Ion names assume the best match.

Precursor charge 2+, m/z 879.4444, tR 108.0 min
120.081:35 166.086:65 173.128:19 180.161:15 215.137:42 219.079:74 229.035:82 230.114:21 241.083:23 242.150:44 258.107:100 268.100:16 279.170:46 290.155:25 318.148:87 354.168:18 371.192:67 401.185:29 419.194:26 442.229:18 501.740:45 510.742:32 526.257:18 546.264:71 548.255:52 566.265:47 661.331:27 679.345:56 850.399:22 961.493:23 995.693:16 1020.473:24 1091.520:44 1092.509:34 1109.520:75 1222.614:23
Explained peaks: y1 at 166.09, y2 at 279.17, b2 at 219.08, b3 at 318.15, b4 at 419.19, b5 at 566.27, b6 at 679.35, b8 at 850.40, b11 at 1109.52, b12 at 1222.61, b4-18 at 401.19, b5-18 at 548.26, b6-18 at 661.33, b10-18 at 1020.47, b11-18 at 1091.52, b11-17 at 1092.51, a3 at 290.16, int. QE-28 at 230.11, int. IQ at 242.15, int. QE at 258.11, int. IQE at 371.19, int. AIQE at 442.23, Imm-F at 120.08
Match: M(+15.99)AVTFIGNSTAIQELF
Estimated confidence: firm
Modifications: oxidation on M1
Molecular formula: C79H124N18O25S
Precursor mass error: +2.1 ppm
Bond coverage: 10 of 15
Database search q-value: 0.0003
From protein: Tubulin beta chain (TUBB, P07437)
Position in protein: 363-378
Protein's organism: Homo sapiens
Cleavage: one end was not made by the enzyme
Order not fixed by the main ion series: M1-A2, G7-N8, S9-A11, Q13-E14

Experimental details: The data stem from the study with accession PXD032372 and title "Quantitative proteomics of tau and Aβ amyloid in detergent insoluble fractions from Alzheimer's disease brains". This sample is of Homo sapiens origin. Sample details: material: frontal cortex; clinical group: Alzheimer's disease. Proteins were proteolysed with trypsin. These are HCD spectra acquired on Orbitrap Eclipse.